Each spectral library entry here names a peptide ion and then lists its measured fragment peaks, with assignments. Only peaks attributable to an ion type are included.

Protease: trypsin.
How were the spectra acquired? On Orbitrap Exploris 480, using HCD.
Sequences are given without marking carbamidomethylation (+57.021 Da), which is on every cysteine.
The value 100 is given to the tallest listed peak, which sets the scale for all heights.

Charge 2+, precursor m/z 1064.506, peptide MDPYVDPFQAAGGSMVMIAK
120.080 (int. 22)[immonium F] 129.102 (int. 26)[y1-H2O+] 130.086 (int. 12)[y1-NH3+] 136.075 (int. 34)[immonium Y] 147.112 (int. 21)[y1+] 201.122 (int. 10)[y2-NH3+] 213.086 (int. 11)[DP internal] 217.133 (int. 7)[PF-CO internal] 218.148 (int. 26)[y2+] 233.127 (int. 72)[PY-CO internal]
245.128 (int. 10)[PF internal] 261.122 (int. 71)[PY internal] 271.140 (int. 8)[QAA internal] 331.232 (int. 13)[y3+] 344.125 (int. 23)[b3+] 373.183 (int. 14)[PFQ internal] 376.147 (int. 25)[DPY internal] 444.221 (int. 12)[PFQA internal] 462.269 (int. 17)[y4+] 475.215 (int. 100)[DPYV internal]
479.194 (int. 16)[a4+] 507.182 (int. 21)[b4+] 515.260 (int. 12)[PFQAA internal] 561.347 (int. 9)[y5+] 606.262 (int. 19)[b5+] 704.358 (int. 8)[y14++] 721.281 (int. 9)[b6+] 836.432 (int. 8)[y8+] 893.450 (int. 29)[y9+] 941.449 (int. 7)[y18++]
964.486 (int. 26)[y10+] 1035.530 (int. 36)[y11+] 1146.553 (int. 8)[y12-NH3+] 1163.590 (int. 11)[y12+] 1310.645 (int. 12)[y13+] 1407.702 (int. 75)[y14+] 1522.724 (int. 45)[y15+] 1621.784 (int. 8)[y16+] 1622.780 (int. 11)[y16+ iso1]
ID confidence: probable, 90%